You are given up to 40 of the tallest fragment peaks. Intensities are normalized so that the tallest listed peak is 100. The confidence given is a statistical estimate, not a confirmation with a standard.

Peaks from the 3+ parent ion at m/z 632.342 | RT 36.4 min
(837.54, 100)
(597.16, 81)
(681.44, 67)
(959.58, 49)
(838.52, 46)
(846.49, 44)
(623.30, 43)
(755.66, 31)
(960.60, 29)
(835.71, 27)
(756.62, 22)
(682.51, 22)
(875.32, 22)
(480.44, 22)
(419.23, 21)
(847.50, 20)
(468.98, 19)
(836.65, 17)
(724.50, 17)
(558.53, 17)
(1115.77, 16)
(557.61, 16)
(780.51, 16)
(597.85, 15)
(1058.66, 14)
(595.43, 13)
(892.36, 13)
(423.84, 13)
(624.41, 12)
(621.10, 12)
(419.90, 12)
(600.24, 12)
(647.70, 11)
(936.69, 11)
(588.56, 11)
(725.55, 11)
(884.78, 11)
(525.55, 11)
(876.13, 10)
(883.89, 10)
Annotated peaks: 624.41 [y5+], 681.44 [y6+], 780.51 [y7+], 837.54 [y8+], 419.23 [y8++], 936.69 [y9+], 468.98 [y9++], 525.55 [y10++], 846.49 [b7+], 423.84 [b7++], 959.58 [b8+], 480.44 [b8++], 1058.66 [b9+], 1115.77 [b10+], 558.53 [b10++], 875.32 [b16++], 682.51 [y6+ M+1], 838.52 [y8+ M+1], 847.50 [b7+ M+1], 960.60 [b8+ M+1]
Proposed peptide: (+57.02)-GFERGLELVGVGYRASK
Reliability: outside chance
Close rivals: GFERGLE(+57.02)LVGVGYRASK [outside chance]; GFE(+57.02)RGLELVGVGYRASK [outside chance]
Too few site-determining ions to place the modification firmly.
Observed mass: 1894.004 Da

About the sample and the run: The analysed material came from Bacillus subtilis subsp. subtilis str. 168. Sample details: strain: 168 trp+; material: cells (intracellular proteins); extract: Lys-C digest; method: LTQ Orbitrap Elite, CID. The data were collected using CID fragmentation. Expect fragment mass errors of up to 0.5 m/z.